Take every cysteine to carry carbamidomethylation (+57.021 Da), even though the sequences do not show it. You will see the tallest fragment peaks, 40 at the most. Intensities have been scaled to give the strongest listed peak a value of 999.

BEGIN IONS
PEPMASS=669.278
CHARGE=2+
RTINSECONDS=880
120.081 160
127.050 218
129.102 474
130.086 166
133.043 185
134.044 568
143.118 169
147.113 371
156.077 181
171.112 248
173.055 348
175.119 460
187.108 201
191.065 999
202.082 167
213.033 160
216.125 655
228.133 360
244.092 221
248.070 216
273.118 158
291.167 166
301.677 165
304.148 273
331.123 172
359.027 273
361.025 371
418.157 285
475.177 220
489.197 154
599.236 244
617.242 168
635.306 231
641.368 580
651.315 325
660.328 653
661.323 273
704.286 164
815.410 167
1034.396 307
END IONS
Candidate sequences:
1. SDGSQAASSNELGD [90%]
Chemical formula: C50H80N16O27
Monoisotopic mass: 1336.5379 Da
Explained intensity: 33%
Backbone bonds with an ion: 6 of 13
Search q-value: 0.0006
Source protein: Mucin-2 (Fcgbpl1, E9PVG8)
Protein's organism: Mus musculus
Precursor neutral mass: 1336.541 Da
Fragment matches:
- 134.04: y1
- 173.06: y2-18
- 191.07: y2
- 273.12: int(GSQ)
- 304.15: y3
- 331.12: int(SNE)
- 418.16: int(SSNE)
- 475.18: b5
- 599.24: b7-18
- 617.24: b7
- 704.29: b8
- 1034.40: b11

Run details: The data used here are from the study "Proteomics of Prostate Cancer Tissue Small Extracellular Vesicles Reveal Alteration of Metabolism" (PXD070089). Organism: Mus musculus. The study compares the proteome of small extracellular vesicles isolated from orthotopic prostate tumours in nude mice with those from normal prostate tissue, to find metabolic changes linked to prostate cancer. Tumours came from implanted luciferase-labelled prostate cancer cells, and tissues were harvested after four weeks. The sample: material: prostate tissue small extracellular vesicles; extract: ultracentrifugation with iodixanol density cushion. The proteins were cleaved with trypsin. Fragmentation by HCD; spectra measured on Q Exactive HF.